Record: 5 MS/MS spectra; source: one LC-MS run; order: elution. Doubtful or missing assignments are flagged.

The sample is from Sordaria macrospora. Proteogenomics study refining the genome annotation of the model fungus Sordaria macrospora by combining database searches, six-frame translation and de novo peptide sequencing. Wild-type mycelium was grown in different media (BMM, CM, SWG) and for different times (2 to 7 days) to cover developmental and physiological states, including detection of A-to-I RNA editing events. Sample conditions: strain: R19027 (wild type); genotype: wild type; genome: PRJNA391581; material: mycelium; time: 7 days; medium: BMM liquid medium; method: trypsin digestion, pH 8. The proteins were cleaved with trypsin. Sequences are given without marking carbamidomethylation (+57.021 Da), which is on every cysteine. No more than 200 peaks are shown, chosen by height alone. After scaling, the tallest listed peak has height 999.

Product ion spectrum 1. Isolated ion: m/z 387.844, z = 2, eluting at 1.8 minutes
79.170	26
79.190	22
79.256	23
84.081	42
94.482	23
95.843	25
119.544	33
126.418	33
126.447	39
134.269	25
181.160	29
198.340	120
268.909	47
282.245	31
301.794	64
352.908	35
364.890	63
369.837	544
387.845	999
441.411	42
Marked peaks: no assignments
Call: unknown

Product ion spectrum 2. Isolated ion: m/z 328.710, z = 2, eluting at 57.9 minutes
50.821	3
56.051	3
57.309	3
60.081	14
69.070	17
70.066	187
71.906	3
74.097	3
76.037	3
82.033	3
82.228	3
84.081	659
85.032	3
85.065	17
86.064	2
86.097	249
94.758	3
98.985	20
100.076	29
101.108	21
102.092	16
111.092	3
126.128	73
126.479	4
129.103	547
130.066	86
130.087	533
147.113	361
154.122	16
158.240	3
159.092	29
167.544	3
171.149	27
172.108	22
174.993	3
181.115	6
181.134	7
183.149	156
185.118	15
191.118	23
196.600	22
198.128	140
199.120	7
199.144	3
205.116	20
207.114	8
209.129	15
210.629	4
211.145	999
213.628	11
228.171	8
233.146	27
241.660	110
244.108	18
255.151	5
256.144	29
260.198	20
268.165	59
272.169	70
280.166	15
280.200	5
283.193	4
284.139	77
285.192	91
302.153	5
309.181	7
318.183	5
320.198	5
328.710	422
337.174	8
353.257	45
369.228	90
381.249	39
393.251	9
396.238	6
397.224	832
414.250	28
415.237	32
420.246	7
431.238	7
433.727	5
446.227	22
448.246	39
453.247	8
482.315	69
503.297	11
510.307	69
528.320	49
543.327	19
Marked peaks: no assignments
Call: unidentified

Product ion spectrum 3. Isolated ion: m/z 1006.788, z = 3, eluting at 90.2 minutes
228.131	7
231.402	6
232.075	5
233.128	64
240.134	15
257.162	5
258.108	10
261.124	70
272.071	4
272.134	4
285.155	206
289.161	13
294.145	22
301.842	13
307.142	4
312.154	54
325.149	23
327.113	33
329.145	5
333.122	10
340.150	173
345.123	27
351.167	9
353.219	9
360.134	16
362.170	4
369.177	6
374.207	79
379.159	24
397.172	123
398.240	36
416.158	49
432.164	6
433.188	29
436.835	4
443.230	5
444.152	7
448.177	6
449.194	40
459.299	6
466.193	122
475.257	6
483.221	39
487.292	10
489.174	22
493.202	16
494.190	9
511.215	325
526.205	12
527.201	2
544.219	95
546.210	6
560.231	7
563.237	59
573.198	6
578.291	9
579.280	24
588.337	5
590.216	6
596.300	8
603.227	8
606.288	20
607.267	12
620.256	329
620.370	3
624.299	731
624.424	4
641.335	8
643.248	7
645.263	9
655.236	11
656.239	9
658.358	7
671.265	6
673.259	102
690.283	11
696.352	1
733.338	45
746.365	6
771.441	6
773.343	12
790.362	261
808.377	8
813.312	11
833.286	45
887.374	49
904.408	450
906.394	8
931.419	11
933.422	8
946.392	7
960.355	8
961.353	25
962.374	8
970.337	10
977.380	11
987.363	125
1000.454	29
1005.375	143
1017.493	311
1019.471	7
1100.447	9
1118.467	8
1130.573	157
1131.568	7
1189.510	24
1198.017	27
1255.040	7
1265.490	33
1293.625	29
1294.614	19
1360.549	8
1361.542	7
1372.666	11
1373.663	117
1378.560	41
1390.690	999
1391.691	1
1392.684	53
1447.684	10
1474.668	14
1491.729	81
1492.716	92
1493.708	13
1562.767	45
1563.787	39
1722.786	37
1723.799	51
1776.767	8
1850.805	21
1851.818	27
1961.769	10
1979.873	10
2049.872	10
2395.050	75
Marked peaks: no assignments
Call: not identified

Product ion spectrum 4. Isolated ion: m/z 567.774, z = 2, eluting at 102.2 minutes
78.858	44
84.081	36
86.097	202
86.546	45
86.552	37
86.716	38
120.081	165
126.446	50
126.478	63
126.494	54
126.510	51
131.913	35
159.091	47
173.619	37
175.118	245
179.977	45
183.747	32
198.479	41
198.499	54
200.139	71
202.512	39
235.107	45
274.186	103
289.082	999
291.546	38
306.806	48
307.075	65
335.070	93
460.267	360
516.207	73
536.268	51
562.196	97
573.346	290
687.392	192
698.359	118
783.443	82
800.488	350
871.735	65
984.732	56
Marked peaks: no assignments
Call: none found

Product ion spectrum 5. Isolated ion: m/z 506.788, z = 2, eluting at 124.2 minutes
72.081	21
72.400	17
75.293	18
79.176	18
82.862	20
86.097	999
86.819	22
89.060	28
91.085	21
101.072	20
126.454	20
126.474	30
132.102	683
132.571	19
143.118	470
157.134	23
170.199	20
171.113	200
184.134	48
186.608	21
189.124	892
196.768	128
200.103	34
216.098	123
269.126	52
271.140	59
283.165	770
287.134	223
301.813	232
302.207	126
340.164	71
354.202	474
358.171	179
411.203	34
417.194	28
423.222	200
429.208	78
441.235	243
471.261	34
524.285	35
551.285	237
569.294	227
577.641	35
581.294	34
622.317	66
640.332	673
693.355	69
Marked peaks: no assignments
Call: unidentified